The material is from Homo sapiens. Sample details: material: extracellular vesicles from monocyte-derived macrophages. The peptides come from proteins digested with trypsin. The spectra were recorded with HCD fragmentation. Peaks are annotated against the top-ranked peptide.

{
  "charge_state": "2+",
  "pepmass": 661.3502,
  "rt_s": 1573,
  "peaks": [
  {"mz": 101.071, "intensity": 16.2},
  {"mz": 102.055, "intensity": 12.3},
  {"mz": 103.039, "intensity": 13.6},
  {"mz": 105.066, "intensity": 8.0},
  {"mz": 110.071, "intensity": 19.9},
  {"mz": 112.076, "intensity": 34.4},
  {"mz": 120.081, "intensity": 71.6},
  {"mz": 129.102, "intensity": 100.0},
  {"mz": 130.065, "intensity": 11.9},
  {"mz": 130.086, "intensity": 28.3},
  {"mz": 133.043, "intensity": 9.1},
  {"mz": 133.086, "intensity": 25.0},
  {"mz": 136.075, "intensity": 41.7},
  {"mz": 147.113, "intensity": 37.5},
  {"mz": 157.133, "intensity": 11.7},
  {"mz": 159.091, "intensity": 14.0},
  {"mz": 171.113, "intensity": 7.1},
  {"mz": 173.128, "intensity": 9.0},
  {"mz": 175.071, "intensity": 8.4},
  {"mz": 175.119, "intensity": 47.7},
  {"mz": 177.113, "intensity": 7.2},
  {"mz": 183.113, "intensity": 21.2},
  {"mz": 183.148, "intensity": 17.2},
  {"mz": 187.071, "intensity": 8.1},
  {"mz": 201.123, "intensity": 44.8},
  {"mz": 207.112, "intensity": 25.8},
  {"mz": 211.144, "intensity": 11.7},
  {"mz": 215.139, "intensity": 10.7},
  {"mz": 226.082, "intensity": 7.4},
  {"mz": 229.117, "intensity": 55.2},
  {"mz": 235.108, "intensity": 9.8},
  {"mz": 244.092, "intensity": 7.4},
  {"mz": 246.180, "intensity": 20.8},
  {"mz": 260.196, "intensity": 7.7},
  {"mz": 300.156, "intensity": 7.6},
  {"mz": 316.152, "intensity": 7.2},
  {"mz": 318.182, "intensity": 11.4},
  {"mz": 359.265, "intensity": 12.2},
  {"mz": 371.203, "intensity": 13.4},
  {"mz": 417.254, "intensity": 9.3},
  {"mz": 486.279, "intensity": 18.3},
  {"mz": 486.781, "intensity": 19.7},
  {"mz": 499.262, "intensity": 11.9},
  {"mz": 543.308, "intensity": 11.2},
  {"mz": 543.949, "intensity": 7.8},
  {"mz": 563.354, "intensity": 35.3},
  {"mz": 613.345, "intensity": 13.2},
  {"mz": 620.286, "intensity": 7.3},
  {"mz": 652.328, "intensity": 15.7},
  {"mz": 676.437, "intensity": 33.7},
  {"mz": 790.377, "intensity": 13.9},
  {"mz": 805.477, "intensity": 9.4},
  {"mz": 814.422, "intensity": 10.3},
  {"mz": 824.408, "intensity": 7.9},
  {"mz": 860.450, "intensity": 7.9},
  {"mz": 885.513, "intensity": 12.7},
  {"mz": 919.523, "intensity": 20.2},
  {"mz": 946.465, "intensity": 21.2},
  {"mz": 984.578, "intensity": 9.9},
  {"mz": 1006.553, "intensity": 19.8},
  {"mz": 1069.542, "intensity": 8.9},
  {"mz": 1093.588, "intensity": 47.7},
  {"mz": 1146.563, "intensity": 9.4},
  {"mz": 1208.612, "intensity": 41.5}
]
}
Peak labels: immonium E = 102.06 | immonium F = 120.08 | y1-H2O = 129.10 | y1-NH3 = 130.09 | y1 = 147.11 | a2 = 201.12 | b2 = 229.12 | y2 = 246.18 | int ELG = 300.16 | b3 = 316.15 | int LGF = 318.18 | y3 = 359.27 | y5 = 563.35 | y6 = 676.44 | y7 = 805.48 | y8 = 919.52 | y9 = 1006.55 | y10 = 1093.59 | y11 = 1208.61
Proposed peptide: IDSSNELGFIVK, 99%
Modified residues: none
Precursor mass error: -5.1 ppm
Share of listed intensity explained: 49%
Protein: C-type lectin domain family 7 member A (CLEC7A, Q9BXN2)
Location: 158-169